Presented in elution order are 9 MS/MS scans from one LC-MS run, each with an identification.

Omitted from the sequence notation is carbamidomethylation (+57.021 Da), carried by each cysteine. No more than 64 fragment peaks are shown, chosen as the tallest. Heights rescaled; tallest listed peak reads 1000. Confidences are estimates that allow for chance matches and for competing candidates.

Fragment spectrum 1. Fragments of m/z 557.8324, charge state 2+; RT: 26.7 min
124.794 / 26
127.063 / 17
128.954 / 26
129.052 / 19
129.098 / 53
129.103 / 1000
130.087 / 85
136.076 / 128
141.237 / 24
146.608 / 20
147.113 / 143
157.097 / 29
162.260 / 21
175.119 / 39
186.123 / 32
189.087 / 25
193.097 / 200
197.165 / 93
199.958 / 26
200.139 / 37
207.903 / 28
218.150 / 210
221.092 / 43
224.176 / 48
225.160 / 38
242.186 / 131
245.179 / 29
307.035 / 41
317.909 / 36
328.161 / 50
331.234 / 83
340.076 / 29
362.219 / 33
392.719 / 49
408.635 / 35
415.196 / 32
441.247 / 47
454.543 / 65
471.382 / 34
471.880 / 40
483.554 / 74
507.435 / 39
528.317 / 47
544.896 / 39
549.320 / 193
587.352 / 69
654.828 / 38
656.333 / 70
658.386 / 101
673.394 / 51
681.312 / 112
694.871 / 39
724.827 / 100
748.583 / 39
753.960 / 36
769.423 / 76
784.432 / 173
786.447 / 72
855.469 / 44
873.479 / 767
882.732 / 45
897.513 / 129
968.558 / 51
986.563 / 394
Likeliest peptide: KLSQAQQIAK [99%]
Monoisotopic mass: 1113.6506 Da; Backbone bonds with an ion: 8 of 9
Labelled peaks:
124.794 / 26 "none"
127.063 / 17 "none"
128.954 / 26 "none"
129.052 / 19 "none"
129.098 / 53 "none"
129.103 / 1000 "y1-H2O"
130.087 / 85 "y1-NH3"
136.076 / 128 "none"
141.237 / 24 "none"
146.608 / 20 "none"
147.113 / 143 "y1"
157.097 / 29 "none"
162.260 / 21 "none"
175.119 / 39 "none"
186.123 / 32 "none"
189.087 / 25 "none"
193.097 / 200 "none"
197.165 / 93 "none"
199.958 / 26 "none"
200.139 / 37 "y2-H2O"
207.903 / 28 "none"
218.150 / 210 "y2"
221.092 / 43 "none"
224.176 / 48 "b2-H2O"
225.160 / 38 "b2-NH3"
242.186 / 131 "b2"
245.179 / 29 "none"
307.035 / 41 "none"
317.909 / 36 "none"
328.161 / 50 "int. QAQ"
331.234 / 83 "y3"
340.076 / 29 "none"
362.219 / 33 "none"
392.719 / 49 "b7++"
408.635 / 35 "none"
415.196 / 32 "int. SQAQ"
441.247 / 47 "int. AQQI"
454.543 / 65 "none"
471.382 / 34 "none"
471.880 / 40 "none"
483.554 / 74 "none"
507.435 / 39 "none"
528.317 / 47 "b5"
544.896 / 39 "none"
549.320 / 193 "prec-NH3++"
587.352 / 69 "y5"
654.828 / 38 "none"
656.333 / 70 "none"
658.386 / 101 "y6"
673.394 / 51 "none"
681.312 / 112 "none"
694.871 / 39 "none"
724.827 / 100 "none"
748.583 / 39 "none"
753.960 / 36 "none"
769.423 / 76 "y7-NH3"
784.432 / 173 "b7"
786.447 / 72 "y7"
855.469 / 44 "y8-H2O"
873.479 / 767 "y8"
882.732 / 45 "none"
897.513 / 129 "b8"
968.558 / 51 "b9"
986.563 / 394 "y9"

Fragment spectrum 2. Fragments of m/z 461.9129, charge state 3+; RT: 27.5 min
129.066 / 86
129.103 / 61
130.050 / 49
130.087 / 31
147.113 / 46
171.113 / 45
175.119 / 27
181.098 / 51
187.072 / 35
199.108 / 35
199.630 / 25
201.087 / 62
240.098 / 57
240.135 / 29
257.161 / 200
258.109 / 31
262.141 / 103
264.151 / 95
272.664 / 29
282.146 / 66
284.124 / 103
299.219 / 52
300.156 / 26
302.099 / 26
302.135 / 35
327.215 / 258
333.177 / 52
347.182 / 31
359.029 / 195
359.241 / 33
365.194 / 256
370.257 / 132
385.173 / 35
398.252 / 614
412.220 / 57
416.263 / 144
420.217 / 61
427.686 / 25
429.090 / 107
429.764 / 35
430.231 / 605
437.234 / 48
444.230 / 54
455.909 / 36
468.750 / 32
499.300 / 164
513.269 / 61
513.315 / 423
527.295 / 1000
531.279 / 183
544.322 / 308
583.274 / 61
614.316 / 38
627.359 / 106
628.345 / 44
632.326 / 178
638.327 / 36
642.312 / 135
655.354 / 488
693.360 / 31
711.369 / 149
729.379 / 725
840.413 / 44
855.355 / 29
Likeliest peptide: RAVAEQPTTPADK [99%]
Monoisotopic mass: 1382.7154 Da; Backbone bonds with an ion: 11 of 12
Labelled peaks:
129.066 / 86 "none"
129.103 / 61 "y1-H2O"
130.050 / 49 "none"
130.087 / 31 "y1-NH3"
147.113 / 46 "y1"
171.113 / 45 "int. AV"
175.119 / 27 "none"
181.098 / 51 "int. PT-H2O"
187.072 / 35 "int. AD"
199.108 / 35 "int. PT"
199.630 / 25 "b4++"
201.087 / 62 "int. AE"
240.098 / 57 "int. EQ-H2O"
240.135 / 29 "none"
257.161 / 200 "none"
258.109 / 31 "int. EQ"
262.141 / 103 "y2"
264.151 / 95 "b5++"
272.664 / 29 "none"
282.146 / 66 "int. VAE-H2O"
284.124 / 103 "int. PAD"
299.219 / 52 "a3"
300.156 / 26 "int. VAE"
302.099 / 26 "none"
302.135 / 35 "none"
327.215 / 258 "b3"
333.177 / 52 "y3"
347.182 / 31 "none"
359.029 / 195 "none"
359.241 / 33 "none"
365.194 / 256 "y7++"
370.257 / 132 "a4"
385.173 / 35 "int. TPAD"
398.252 / 614 "b4"
412.220 / 57 "y4-H2O"
416.263 / 144 "none"
420.217 / 61 "y8-H2O++"
427.686 / 25 "none"
429.090 / 107 "none"
429.764 / 35 "none"
430.231 / 605 "y4"
437.234 / 48 "none"
444.230 / 54 "none"
455.909 / 36 "prec-H2O+++"
468.750 / 32 "b9-H2O++"
499.300 / 164 "a5"
513.269 / 61 "y5-H2O"
513.315 / 423 "none"
527.295 / 1000 "b5"
531.279 / 183 "y5"
544.322 / 308 "none"
583.274 / 61 "int. PTTPAD"
614.316 / 38 "y12++"
627.359 / 106 "a6"
628.345 / 44 "none"
632.326 / 178 "y6"
638.327 / 36 "b6-NH3"
642.312 / 135 "none"
655.354 / 488 "b6"
693.360 / 31 "none"
711.369 / 149 "y7-H2O"
729.379 / 725 "y7"
840.413 / 44 "y8-NH3"
855.355 / 29 "none"

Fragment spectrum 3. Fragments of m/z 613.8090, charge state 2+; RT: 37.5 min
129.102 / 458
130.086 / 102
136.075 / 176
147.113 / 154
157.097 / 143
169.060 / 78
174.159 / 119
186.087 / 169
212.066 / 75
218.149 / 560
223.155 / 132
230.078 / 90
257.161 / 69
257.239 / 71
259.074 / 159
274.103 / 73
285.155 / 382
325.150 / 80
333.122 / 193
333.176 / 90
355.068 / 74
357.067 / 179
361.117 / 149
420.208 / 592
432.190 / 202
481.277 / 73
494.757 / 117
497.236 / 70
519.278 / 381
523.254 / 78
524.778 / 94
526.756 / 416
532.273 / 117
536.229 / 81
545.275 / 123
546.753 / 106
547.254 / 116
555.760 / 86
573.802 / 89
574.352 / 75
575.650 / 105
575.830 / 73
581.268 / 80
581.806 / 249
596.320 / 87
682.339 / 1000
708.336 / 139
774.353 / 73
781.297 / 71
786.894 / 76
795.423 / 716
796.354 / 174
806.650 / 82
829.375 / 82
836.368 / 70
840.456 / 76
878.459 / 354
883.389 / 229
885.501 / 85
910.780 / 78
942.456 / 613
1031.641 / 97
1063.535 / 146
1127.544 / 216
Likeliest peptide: VGQM[Oxidation]IYVSDAK [99%]
Monoisotopic mass: 1225.6013 Da; Backbone bonds with an ion: 10 of 10
Labelled peaks:
129.102 / 458 "a2"
130.086 / 102 "y1-NH3"
136.075 / 176 "imm Y"
147.113 / 154 "y1"
157.097 / 143 "b2"
169.060 / 78 "none"
174.159 / 119 "none"
186.087 / 169 "int. GQ"
212.066 / 75 "none"
218.149 / 560 "y2"
223.155 / 132 "none"
230.078 / 90 "none"
257.161 / 69 "a3"
257.239 / 71 "none"
259.074 / 159 "none"
274.103 / 73 "int. SDA"
285.155 / 382 "b3"
325.150 / 80 "none"
333.122 / 193 "int. GQM[Oxidation]"
333.176 / 90 "y3"
355.068 / 74 "none"
357.067 / 179 "none"
361.117 / 149 "none"
420.208 / 592 "y4"
432.190 / 202 "b4"
481.277 / 73 "b5-CH4SO"
494.757 / 117 "none"
497.236 / 70 "none"
519.278 / 381 "y5"
523.254 / 78 "int. M[Oxidation]IYV"
524.778 / 94 "none"
526.756 / 416 "y9-H2O++"
532.273 / 117 "none"
536.229 / 81 "none"
545.275 / 123 "b5"
546.753 / 106 "none"
547.254 / 116 "none"
555.760 / 86 "y10-NH3++"
573.802 / 89 "none"
574.352 / 75 "none"
575.650 / 105 "none"
575.830 / 73 "none"
581.268 / 80 "none"
581.806 / 249 "prec-CH4SO++"
596.320 / 87 "none"
682.339 / 1000 "y6"
708.336 / 139 "b6"
774.353 / 73 "none"
781.297 / 71 "none"
786.894 / 76 "none"
795.423 / 716 "y7"
796.354 / 174 "none"
806.650 / 82 "none"
829.375 / 82 "none"
836.368 / 70 "none"
840.456 / 76 "none"
878.459 / 354 "y8-CH4SO"
883.389 / 229 "none"
885.501 / 85 "none"
910.780 / 78 "none"
942.456 / 613 "y8"
1031.641 / 97 "none"
1063.535 / 146 "y10-CH4SO"
1127.544 / 216 "y10"

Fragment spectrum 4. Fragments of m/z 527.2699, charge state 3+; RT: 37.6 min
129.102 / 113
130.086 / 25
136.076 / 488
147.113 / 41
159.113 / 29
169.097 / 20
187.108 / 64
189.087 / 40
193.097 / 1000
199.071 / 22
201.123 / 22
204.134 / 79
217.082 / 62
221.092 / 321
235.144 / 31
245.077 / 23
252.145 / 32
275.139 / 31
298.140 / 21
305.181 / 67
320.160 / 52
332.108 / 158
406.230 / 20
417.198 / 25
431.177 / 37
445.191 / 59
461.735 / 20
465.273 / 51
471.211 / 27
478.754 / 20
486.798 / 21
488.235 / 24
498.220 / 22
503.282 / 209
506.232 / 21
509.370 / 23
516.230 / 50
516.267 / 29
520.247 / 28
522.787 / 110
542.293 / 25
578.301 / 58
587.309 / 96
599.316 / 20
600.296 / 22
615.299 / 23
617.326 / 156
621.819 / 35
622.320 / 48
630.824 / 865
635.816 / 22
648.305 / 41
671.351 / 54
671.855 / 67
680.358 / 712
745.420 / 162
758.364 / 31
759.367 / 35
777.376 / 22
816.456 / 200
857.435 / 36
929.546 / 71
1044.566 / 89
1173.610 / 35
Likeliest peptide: GYVSEDLAKNPTTGK [99%]
Monoisotopic mass: 1578.7890 Da; Backbone bonds with an ion: 13 of 14
Labelled peaks:
129.102 / 113 "y1-H2O"
130.086 / 25 "y1-NH3"
136.076 / 488 "imm Y"
147.113 / 41 "y1"
159.113 / 29 "none"
169.097 / 20 "none"
187.108 / 64 "y2-NH3"
189.087 / 40 "int. SE-CO"
193.097 / 1000 "a2"
199.071 / 22 "int. SE-H2O"
201.123 / 22 "none"
204.134 / 79 "y2"
217.082 / 62 "int. SE"
221.092 / 321 "b2"
235.144 / 31 "none"
245.077 / 23 "int. ED"
252.145 / 32 "y5++"
275.139 / 31 "none"
298.140 / 21 "none"
305.181 / 67 "y3"
320.160 / 52 "b3"
332.108 / 158 "int. SED"
406.230 / 20 "y4"
417.198 / 25 "none"
431.177 / 37 "int. VSED"
445.191 / 59 "int. SEDL"
461.735 / 20 "none"
465.273 / 51 "y9++"
471.211 / 27 "none"
478.754 / 20 "none"
486.798 / 21 "none"
488.235 / 24 "none"
498.220 / 22 "none"
503.282 / 209 "y5"
506.232 / 21 "none"
509.370 / 23 "none"
516.230 / 50 "none"
516.267 / 29 "none"
520.247 / 28 "none"
522.787 / 110 "y10++"
542.293 / 25 "none"
578.301 / 58 "y11-H2O++"
587.309 / 96 "y11++"
599.316 / 20 "y6-H2O"
600.296 / 22 "y6-NH3"
615.299 / 23 "none"
617.326 / 156 "y6"
621.819 / 35 "y12-H2O++"
622.320 / 48 "y12-H2O++ 13C"
630.824 / 865 "y12++"
635.816 / 22 "none"
648.305 / 41 "none"
671.351 / 54 "y13-H2O++"
671.855 / 67 "y13-H2O++ 13C"
680.358 / 712 "y13++"
745.420 / 162 "y7"
758.364 / 31 "none"
759.367 / 35 "none"
777.376 / 22 "none"
816.456 / 200 "y8"
857.435 / 36 "none"
929.546 / 71 "y9"
1044.566 / 89 "y10"
1173.610 / 35 "y11"

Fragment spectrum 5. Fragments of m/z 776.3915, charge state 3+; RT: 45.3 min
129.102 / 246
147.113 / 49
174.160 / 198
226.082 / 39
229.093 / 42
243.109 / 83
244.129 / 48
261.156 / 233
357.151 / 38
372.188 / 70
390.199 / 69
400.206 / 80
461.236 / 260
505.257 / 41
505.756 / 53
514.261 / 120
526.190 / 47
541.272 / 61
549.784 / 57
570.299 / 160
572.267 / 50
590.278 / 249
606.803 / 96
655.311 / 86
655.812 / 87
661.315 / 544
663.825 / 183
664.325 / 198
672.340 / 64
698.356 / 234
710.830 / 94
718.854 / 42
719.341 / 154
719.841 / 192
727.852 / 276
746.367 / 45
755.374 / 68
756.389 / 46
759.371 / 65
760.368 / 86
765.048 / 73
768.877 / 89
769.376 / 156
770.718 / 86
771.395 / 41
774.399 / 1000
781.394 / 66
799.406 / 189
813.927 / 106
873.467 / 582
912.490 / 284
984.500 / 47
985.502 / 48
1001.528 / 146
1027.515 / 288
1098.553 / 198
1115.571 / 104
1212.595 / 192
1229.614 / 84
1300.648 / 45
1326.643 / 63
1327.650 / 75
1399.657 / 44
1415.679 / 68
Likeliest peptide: VDRAQQTLDANNQVLAEAENK [99%]
Monoisotopic mass: 2326.1513 Da; Backbone bonds with an ion: 16 of 20
Labelled peaks:
129.102 / 246 "y1-H2O"
147.113 / 49 "y1"
174.160 / 198 "none"
226.082 / 39 "none"
229.093 / 42 "int. NN"
243.109 / 83 "int. NQ"
244.129 / 48 "y2-NH3"
261.156 / 233 "y2"
357.151 / 38 "int. NNQ"
372.188 / 70 "y3-H2O"
390.199 / 69 "y3"
400.206 / 80 "b7++"
461.236 / 260 "y4"
505.257 / 41 "b9-H2O++"
505.756 / 53 "none"
514.261 / 120 "b9++"
526.190 / 47 "none"
541.272 / 61 "b10-NH3++"
549.784 / 57 "b10++"
570.299 / 160 "b5"
572.267 / 50 "y5-H2O"
590.278 / 249 "y5"
606.803 / 96 "b11++"
655.311 / 86 "b12-NH3++"
655.812 / 87 "b12-NH3++ 13C"
661.315 / 544 "y6"
663.825 / 183 "b12++"
664.325 / 198 "b12++ 13C"
672.340 / 64 "none"
698.356 / 234 "b6"
710.830 / 94 "none"
718.854 / 42 "b13-H2O++"
719.341 / 154 "b13-NH3++"
719.841 / 192 "b13-NH3++ 13C"
727.852 / 276 "b13++"
746.367 / 45 "none"
755.374 / 68 "none"
756.389 / 46 "y7-H2O"
759.371 / 65 "none"
760.368 / 86 "none"
765.048 / 73 "none"
768.877 / 89 "b14-NH3++"
769.376 / 156 "b14-NH3++ 13C"
770.718 / 86 "prec-NH3+++"
771.395 / 41 "none"
774.399 / 1000 "y7"
781.394 / 66 "b7-H2O"
799.406 / 189 "b7"
813.927 / 106 "none"
873.467 / 582 "y8"
912.490 / 284 "b8"
984.500 / 47 "y9-NH3"
985.502 / 48 "y9-NH3 13C"
1001.528 / 146 "y9"
1027.515 / 288 "b9"
1098.553 / 198 "b10"
1115.571 / 104 "y10"
1212.595 / 192 "b11"
1229.614 / 84 "y11"
1300.648 / 45 "y12"
1326.643 / 63 "b12"
1327.650 / 75 "b12 13C"
1399.657 / 44 "none"
1415.679 / 68 "y13"

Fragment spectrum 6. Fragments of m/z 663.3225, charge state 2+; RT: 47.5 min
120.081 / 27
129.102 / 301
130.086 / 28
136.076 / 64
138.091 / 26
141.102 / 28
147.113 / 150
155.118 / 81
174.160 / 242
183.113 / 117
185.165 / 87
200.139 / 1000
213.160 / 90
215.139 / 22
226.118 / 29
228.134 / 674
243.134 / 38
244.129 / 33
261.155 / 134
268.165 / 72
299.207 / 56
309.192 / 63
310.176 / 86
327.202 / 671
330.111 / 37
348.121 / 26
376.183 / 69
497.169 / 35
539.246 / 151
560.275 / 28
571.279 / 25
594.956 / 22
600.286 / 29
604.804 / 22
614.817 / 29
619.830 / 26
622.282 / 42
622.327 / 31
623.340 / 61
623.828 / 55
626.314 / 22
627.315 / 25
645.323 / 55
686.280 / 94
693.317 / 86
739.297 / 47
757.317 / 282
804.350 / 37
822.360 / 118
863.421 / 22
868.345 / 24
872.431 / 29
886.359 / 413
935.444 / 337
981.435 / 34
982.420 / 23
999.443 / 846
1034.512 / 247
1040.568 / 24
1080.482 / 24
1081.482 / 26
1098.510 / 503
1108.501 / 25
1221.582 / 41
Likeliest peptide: NLVLEAM[Oxidation]YDNK [99%]
Monoisotopic mass: 1324.6333 Da; Backbone bonds with an ion: 9 of 10
Labelled peaks:
120.081 / 27 "none"
129.102 / 301 "y1-H2O"
130.086 / 28 "y1-NH3"
136.076 / 64 "imm Y"
138.091 / 26 "none"
141.102 / 28 "none"
147.113 / 150 "y1"
155.118 / 81 "none"
174.160 / 242 "none"
183.113 / 117 "none"
185.165 / 87 "int. LV-CO"
200.139 / 1000 "a2"
213.160 / 90 "int. LV"
215.139 / 22 "int. LE-CO"
226.118 / 29 "none"
228.134 / 674 "b2"
243.134 / 38 "int. LE"
244.129 / 33 "y2-NH3"
261.155 / 134 "y2"
268.165 / 72 "none"
299.207 / 56 "a3"
309.192 / 63 "b3-H2O"
310.176 / 86 "b3-NH3"
327.202 / 671 "b3"
330.111 / 37 "int. EAM[Oxidation]-H2O"
348.121 / 26 "int. EAM[Oxidation]"
376.183 / 69 "y3"
497.169 / 35 "int. AM[Oxidation]YD"
539.246 / 151 "y4"
560.275 / 28 "none"
571.279 / 25 "none"
594.956 / 22 "none"
600.286 / 29 "none"
604.804 / 22 "none"
614.817 / 29 "none"
619.830 / 26 "none"
622.282 / 42 "y5-CH4SO"
622.327 / 31 "none"
623.340 / 61 "b6-NH3"
623.828 / 55 "none"
626.314 / 22 "none"
627.315 / 25 "none"
645.323 / 55 "none"
686.280 / 94 "y5"
693.317 / 86 "y6-CH4SO"
739.297 / 47 "none"
757.317 / 282 "y6"
804.350 / 37 "none"
822.360 / 118 "y7-CH4SO"
863.421 / 22 "none"
868.345 / 24 "y7-H2O"
872.431 / 29 "none"
886.359 / 413 "y7"
935.444 / 337 "y8-CH4SO"
981.435 / 34 "y8-H2O"
982.420 / 23 "y8-NH3"
999.443 / 846 "y8"
1034.512 / 247 "y9-CH4SO"
1040.568 / 24 "none"
1080.482 / 24 "none"
1081.482 / 26 "y9-NH3"
1098.510 / 503 "y9"
1108.501 / 25 "none"
1221.582 / 41 "none"

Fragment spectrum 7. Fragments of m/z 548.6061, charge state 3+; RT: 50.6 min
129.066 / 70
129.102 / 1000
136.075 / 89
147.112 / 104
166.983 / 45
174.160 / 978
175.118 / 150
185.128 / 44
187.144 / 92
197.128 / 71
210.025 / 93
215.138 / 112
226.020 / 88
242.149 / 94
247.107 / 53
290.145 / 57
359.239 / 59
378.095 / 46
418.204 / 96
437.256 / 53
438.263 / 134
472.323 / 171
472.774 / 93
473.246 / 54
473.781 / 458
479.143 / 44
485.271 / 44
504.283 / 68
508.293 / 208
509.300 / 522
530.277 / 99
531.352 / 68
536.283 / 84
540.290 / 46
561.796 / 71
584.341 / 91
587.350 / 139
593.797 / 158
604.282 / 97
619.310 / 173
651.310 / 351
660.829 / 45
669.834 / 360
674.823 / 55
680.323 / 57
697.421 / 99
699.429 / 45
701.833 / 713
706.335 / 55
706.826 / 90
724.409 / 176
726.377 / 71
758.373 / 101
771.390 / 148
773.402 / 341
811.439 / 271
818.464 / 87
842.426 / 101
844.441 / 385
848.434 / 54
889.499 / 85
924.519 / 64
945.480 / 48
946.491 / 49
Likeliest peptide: GALTDDM[Oxidation]LSHDIAIR [99%]
Monoisotopic mass: 1642.7985 Da; Backbone bonds with an ion: 12 of 14
Labelled peaks:
129.066 / 70 "b2"
129.102 / 1000 "none"
136.075 / 89 "none"
147.112 / 104 "none"
166.983 / 45 "none"
174.160 / 978 "none"
175.118 / 150 "y1"
185.128 / 44 "none"
187.144 / 92 "none"
197.128 / 71 "none"
210.025 / 93 "none"
215.138 / 112 "none"
226.020 / 88 "none"
242.149 / 94 "b3"
247.107 / 53 "none"
290.145 / 57 "none"
359.239 / 59 "y3"
378.095 / 46 "int. DDM[Oxidation]"
418.204 / 96 "none"
437.256 / 53 "none"
438.263 / 134 "none"
472.323 / 171 "y4"
472.774 / 93 "none"
473.246 / 54 "none"
473.781 / 458 "none"
479.143 / 44 "int. TDDM[Oxidation]"
485.271 / 44 "none"
504.283 / 68 "y9-CH4SO++"
508.293 / 208 "none"
509.300 / 522 "none"
530.277 / 99 "none"
531.352 / 68 "none"
536.283 / 84 "y9++"
540.290 / 46 "none"
561.796 / 71 "y10-CH4SO++"
584.341 / 91 "none"
587.350 / 139 "y5"
593.797 / 158 "y10++"
604.282 / 97 "none"
619.310 / 173 "y11-CH4SO++"
651.310 / 351 "y11++"
660.829 / 45 "none"
669.834 / 360 "y12-CH4SO++"
674.823 / 55 "none"
680.323 / 57 "none"
697.421 / 99 "none"
699.429 / 45 "none"
701.833 / 713 "y12++"
706.335 / 55 "none"
706.826 / 90 "none"
724.409 / 176 "y6"
726.377 / 71 "y13-CH4SO++"
758.373 / 101 "y13++"
771.390 / 148 "none"
773.402 / 341 "none"
811.439 / 271 "y7"
818.464 / 87 "none"
842.426 / 101 "none"
844.441 / 385 "none"
848.434 / 54 "none"
889.499 / 85 "none"
924.519 / 64 "y8"
945.480 / 48 "none"
946.491 / 49 "none"
Probably co-isolated: AGDKLVLPSDSIVAEK/3 at m/z 547.97, with y1 147.112, b5 485.271, b6 584.341, b7 697.421, y8 848.434, y9 945.480

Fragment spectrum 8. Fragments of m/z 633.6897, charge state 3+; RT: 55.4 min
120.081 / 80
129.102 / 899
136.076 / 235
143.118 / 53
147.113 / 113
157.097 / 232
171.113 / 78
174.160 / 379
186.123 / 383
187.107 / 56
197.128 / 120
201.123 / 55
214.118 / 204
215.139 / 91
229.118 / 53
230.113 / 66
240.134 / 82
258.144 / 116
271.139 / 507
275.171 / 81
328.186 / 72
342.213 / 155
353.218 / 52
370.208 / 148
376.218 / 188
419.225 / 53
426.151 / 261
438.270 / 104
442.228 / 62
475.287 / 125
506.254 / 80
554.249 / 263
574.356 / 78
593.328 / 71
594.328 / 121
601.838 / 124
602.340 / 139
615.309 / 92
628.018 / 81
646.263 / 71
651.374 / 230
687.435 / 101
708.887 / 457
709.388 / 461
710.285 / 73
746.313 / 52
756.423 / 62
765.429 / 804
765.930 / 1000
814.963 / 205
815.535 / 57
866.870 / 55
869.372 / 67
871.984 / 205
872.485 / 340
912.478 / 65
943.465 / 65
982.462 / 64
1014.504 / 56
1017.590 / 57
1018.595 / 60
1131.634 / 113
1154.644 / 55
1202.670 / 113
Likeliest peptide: GVNVLDVANSDKLVVTQK [99%]
Monoisotopic mass: 1898.0473 Da; Backbone bonds with an ion: 15 of 17
Labelled peaks:
120.081 / 80 "none"
129.102 / 899 "a2"
136.076 / 235 "none"
143.118 / 53 "int. VA-CO"
147.113 / 113 "y1"
157.097 / 232 "b2"
171.113 / 78 "int. VA"
174.160 / 379 "none"
186.123 / 383 "int. VN-CO"
187.107 / 56 "none"
197.128 / 120 "none"
201.123 / 55 "int. VT"
214.118 / 204 "int. VN"
215.139 / 91 "none"
229.118 / 53 "int. LD"
230.113 / 66 "int. TQ"
240.134 / 82 "none"
258.144 / 116 "y2-NH3"
271.139 / 507 "b3"
275.171 / 81 "y2"
328.186 / 72 "int. VLD"
342.213 / 155 "a4"
353.218 / 52 "none"
370.208 / 148 "b4"
376.218 / 188 "y3"
419.225 / 53 "none"
426.151 / 261 "none"
438.270 / 104 "none"
442.228 / 62 "int. NVLD"
475.287 / 125 "y4"
506.254 / 80 "none"
554.249 / 263 "none"
574.356 / 78 "y5"
593.328 / 71 "y11-NH3++"
594.328 / 121 "none"
601.838 / 124 "y11++"
602.340 / 139 "y11++ 13C"
615.309 / 92 "none"
628.018 / 81 "prec-NH3+++"
646.263 / 71 "none"
651.374 / 230 "y12++"
687.435 / 101 "y6"
708.887 / 457 "y13++"
709.388 / 461 "y13++ 13C"
710.285 / 73 "none"
746.313 / 52 "none"
756.423 / 62 "y14-H2O++"
765.429 / 804 "y14++"
765.930 / 1000 "y14++ 13C"
814.963 / 205 "y15++"
815.535 / 57 "y7"
866.870 / 55 "none"
869.372 / 67 "none"
871.984 / 205 "y16++"
872.485 / 340 "y16++ 13C"
912.478 / 65 "none"
943.465 / 65 "none"
982.462 / 64 "none"
1014.504 / 56 "none"
1017.590 / 57 "y9"
1018.595 / 60 "y9 13C"
1131.634 / 113 "y10"
1154.644 / 55 "none"
1202.670 / 113 "y11"

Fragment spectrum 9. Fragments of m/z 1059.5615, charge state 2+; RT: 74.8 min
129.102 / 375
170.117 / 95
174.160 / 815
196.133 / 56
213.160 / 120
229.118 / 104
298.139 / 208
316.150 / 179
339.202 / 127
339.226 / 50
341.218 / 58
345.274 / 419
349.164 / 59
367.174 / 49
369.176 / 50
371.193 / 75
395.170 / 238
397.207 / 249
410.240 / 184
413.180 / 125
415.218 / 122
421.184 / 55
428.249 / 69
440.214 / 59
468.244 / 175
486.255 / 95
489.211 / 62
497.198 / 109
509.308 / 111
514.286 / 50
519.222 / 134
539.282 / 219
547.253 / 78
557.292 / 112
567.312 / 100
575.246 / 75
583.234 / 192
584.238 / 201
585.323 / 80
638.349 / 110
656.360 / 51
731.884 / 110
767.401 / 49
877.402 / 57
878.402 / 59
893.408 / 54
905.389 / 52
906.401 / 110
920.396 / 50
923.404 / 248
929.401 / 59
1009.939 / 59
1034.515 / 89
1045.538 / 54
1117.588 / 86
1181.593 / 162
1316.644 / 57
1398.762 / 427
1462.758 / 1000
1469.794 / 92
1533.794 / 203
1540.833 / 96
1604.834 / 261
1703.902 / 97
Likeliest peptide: VESVVAAPALFLQEM[Oxidation]VEAAK [90%]
Monoisotopic mass: 2117.1078 Da; Backbone bonds with an ion: 8 of 19
Labelled peaks:
129.102 / 375 "y1-H2O"
170.117 / 95 "none"
174.160 / 815 "none"
196.133 / 56 "none"
213.160 / 120 "none"
229.118 / 104 "b2"
298.139 / 208 "b3-H2O"
316.150 / 179 "b3"
339.202 / 127 "int. VAAP"
339.226 / 50 "none"
341.218 / 58 "int. VVAA"
345.274 / 419 "none"
349.164 / 59 "none"
367.174 / 49 "none"
369.176 / 50 "none"
371.193 / 75 "int. LQE"
395.170 / 238 "none"
397.207 / 249 "b4-H2O"
410.240 / 184 "none"
413.180 / 125 "none"
415.218 / 122 "b4"
421.184 / 55 "none"
428.249 / 69 "none"
440.214 / 59 "none"
468.244 / 175 "none"
486.255 / 95 "none"
489.211 / 62 "none"
497.198 / 109 "none"
509.308 / 111 "none"
514.286 / 50 "b5"
519.222 / 134 "none"
539.282 / 219 "none"
547.253 / 78 "none"
557.292 / 112 "none"
567.312 / 100 "b6-H2O"
575.246 / 75 "none"
583.234 / 192 "none"
584.238 / 201 "none"
585.323 / 80 "b6"
638.349 / 110 "b7-H2O"
656.360 / 51 "b7"
731.884 / 110 "y13++"
767.401 / 49 "y14++"
877.402 / 57 "none"
878.402 / 59 "none"
893.408 / 54 "none"
905.389 / 52 "none"
906.401 / 110 "none"
920.396 / 50 "none"
923.404 / 248 "none"
929.401 / 59 "none"
1009.939 / 59 "none"
1034.515 / 89 "y9"
1045.538 / 54 "none"
1117.588 / 86 "y10-CH4SO"
1181.593 / 162 "y10"
1316.644 / 57 "none"
1398.762 / 427 "y13-CH4SO"
1462.758 / 1000 "y13"
1469.794 / 92 "y14-CH4SO"
1533.794 / 203 "y14"
1540.833 / 96 "y15-CH4SO"
1604.834 / 261 "y15"
1703.902 / 97 "y16"

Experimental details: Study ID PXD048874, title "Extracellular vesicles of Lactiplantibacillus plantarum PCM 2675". Sample conditions: organism: Lactiplantibacillus plantarum; strain: PCM 2675; material: extracellular vesicles; medium: MRS agar. The protease here was trypsin. Tandem mass spectra were obtained on Q Exactive HF.